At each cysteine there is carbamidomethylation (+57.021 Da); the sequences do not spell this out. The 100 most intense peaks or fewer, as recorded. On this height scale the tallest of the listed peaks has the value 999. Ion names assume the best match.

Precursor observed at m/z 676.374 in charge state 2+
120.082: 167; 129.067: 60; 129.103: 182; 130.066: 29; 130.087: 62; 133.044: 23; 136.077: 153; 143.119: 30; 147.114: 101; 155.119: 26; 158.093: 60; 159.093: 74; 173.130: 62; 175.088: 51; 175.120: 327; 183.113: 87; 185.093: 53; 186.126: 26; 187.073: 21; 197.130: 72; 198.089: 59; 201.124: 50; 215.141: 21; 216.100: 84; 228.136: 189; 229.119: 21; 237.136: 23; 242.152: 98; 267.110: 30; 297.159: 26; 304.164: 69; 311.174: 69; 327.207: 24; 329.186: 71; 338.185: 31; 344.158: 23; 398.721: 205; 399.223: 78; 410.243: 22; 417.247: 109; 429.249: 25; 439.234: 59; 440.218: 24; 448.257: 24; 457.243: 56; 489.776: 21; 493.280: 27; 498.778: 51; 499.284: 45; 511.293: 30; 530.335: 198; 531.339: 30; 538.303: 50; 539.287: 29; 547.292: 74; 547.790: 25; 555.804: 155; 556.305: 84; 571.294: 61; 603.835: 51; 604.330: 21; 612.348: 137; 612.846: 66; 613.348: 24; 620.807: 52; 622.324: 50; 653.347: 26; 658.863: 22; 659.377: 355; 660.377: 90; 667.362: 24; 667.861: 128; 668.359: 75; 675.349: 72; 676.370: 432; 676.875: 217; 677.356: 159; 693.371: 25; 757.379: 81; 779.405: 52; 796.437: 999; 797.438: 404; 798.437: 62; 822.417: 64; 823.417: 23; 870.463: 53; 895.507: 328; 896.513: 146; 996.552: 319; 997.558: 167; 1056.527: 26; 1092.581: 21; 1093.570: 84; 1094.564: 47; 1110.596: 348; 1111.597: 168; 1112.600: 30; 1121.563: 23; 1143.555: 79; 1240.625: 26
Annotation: 175.120 y1 +R, 304.164 y2 +E, 417.247 y3 +L, 530.335 y4 +I, 659.377 y5 +E, 796.437 y6 +H, 398.721 y6²⁺, 895.507 y7 +V, 448.257 y7²⁺, 996.552 y8 +T, 498.778 y8²⁺, 1110.596 y9 +N, 555.804 y9²⁺, 612.348 y10²⁺ +L, 129.067 b2 +GA, 242.152 b3 +L, 457.243 b5 +NT, 693.371 b7 +VH, 822.417 b8 +E, 158.093 y1-NH3, 779.405 y6-NH3, 489.776 y8-H2O²⁺, 1092.581 y9-H2O, 1093.570 y9-NH3, 547.292 y9-NH3²⁺, 603.835 y10-NH3²⁺, 338.185 b4-H2O, 439.234 b5-H2O, 440.218 b5-NH3, 538.303 b6-H2O, 539.287 b6-NH3, 429.249 a5, 667.362 precursor-H2O²⁺, 667.861 precursor-NH3²⁺, 676.370 precursor²⁺, 173.130 int(TV-CO), 183.113 int(TV-H2O), 198.089 int(NT-H2O), 201.124 int(TV), 216.100 int(NT), 228.136 int(LN), 237.136 int(VH), 267.110 int(HE), 311.174 int(LNT-H2O), 329.186 int(LNT), 493.280 int(HEIL), 399.223 y6²⁺ 13C, 499.284 y8²⁺ 13C, 531.339 y4 13C, 547.790 y9-NH3²⁺ 13C, 556.305 y9²⁺ 13C, 612.846 y10²⁺ 13C, 613.348 y10²⁺ 13C2, 660.377 y5 13C, 668.359 precursor-NH3²⁺ 13C, 676.875 precursor²⁺ 13C, 797.438 y6 13C, 798.437 y6 13C2, 823.417 b8 13C, 896.513 y7 13C, 997.558 y8 13C, 1094.564 y9-NH3 13C, 1111.597 y9 13C, 1112.600 y9 13C2
Rank 1: GALNTVHEILER, 99%
Formula: C58H98N18O19 | Theoretical neutral mass: 1350.7256 Da | Explained intensity: 79% | Cleavages seen: 10 of 11 | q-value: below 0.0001 | Observed mass: 1350.733 Da

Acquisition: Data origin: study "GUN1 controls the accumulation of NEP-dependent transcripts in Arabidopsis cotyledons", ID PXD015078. This one is from Arabidopsis thaliana. Experimental condition: strain: Col-0; genotype: wild type; material: seedlings (cotyledons); treatment: lincomycin; time: 6 days after sowing; extract: soluble protein fraction. The protease here was trypsin. The instrument in this experiment was Q Exactive.